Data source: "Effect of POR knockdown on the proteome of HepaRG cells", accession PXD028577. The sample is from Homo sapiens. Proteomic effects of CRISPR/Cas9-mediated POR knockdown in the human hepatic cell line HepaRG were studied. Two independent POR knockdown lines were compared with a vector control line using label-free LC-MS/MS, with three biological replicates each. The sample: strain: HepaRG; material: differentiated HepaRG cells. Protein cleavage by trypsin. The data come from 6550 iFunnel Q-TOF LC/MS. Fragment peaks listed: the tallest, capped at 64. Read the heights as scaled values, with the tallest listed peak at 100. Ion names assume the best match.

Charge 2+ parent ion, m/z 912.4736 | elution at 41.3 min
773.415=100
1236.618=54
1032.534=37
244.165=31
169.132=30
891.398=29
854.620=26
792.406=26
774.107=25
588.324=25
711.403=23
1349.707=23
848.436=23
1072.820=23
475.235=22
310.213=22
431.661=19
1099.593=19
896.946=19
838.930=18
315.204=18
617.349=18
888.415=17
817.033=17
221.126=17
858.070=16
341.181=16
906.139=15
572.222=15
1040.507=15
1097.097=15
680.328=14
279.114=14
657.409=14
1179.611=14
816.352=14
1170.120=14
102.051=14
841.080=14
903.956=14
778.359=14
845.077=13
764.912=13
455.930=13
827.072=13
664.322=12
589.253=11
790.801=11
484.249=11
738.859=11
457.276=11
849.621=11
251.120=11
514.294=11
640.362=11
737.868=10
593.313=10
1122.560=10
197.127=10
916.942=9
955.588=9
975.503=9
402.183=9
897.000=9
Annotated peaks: 244.165 = y2 +PK | 640.362 = y6 | 711.403 = y7 +A | 975.503 = y9 +TY | 1032.534 = y10 +G | 1179.611 = y11 +F | 1236.618 = y12 +G | 1349.707 = y13 +L | 773.415 = y15++ +PV | 838.930 = y16++ +M | 279.114 = b2 +FM | 475.235 = b4 +PV | 588.324 = b5 +L | 792.406 = b7 +GF | 764.912 = y15-NH3++ | 251.120 = a2 | 903.956 = prec-NH3++ | 310.213 = int. PVL
Candidates:
1) FMPVLGFGTYAPAEVPK [0.99]
Modifications: none | Elemental formula: C88H130N18O22S | Monoisotopic mass: 1822.9328 Da | Mass error: -0.1 ppm | Intensity explained: 40% | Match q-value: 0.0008 | Precursor neutral mass: 1822.933 Da | Peptide ends: one end was not made by the enzyme | Order not fixed by the main ion series: P3-V4, T9-Y10, P12-V15, P16-K17